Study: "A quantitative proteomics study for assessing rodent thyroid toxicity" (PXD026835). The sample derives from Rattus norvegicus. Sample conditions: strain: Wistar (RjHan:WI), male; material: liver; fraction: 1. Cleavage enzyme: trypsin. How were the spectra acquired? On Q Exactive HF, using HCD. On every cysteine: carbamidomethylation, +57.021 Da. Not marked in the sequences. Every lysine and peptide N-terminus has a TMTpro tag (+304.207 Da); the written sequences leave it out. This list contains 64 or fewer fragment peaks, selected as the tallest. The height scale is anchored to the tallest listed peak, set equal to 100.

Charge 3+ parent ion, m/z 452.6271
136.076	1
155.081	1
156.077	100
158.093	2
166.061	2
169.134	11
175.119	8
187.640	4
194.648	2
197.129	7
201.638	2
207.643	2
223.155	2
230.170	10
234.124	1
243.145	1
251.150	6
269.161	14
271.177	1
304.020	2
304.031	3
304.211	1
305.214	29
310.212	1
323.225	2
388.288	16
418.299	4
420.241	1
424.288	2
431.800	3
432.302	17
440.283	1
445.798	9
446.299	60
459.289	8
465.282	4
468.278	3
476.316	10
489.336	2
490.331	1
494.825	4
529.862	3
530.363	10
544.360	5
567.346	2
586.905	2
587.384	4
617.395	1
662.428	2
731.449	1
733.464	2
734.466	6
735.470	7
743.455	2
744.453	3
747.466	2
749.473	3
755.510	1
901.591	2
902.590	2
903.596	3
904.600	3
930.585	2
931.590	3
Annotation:
  156.077 y1 +H
  269.161 y2 +L
  465.282 y4 +PV
  459.289 b2 +PG
  446.299 b3++ +K
  494.825 b4++ +P
  544.360 b5++ +V
  251.150 y2-H2O
  169.134 internal PV-CO
  197.129 internal PV
  310.212 internal PVL
  490.331 internal GK
  530.363 internal KP
  587.384 internal GKP
  305.214 cleaved tag
Proposed peptides: {"PGKPVLH": 0.95}
Calculated monoisotopic mass: 1354.8582 Da; Mass error: +0.9 ppm; Share of listed intensity explained: 61%; Bond coverage: 5 of 6; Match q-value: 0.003; Precursor neutral mass: 1354.859 Da